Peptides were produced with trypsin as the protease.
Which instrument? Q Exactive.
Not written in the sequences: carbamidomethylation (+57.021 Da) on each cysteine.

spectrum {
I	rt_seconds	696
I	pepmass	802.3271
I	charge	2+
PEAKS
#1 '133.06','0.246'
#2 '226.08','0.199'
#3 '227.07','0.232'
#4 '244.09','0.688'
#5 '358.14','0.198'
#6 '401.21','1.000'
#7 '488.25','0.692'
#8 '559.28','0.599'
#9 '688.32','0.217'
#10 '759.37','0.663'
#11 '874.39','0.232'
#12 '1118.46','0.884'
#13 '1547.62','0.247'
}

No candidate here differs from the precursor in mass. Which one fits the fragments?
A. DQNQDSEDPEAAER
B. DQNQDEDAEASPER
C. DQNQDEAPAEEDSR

DQNQDEDAEASPER, candidate B.

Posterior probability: 99%
Explained peaks: 226.08 b2-H2O, 227.07 b2-NH3, 244.09 b2, 358.14 b3, 401.21 y3, 488.25 y4, 559.28 y5, 688.32 y6, 759.37 y7, 874.39 y8, 1118.46 y10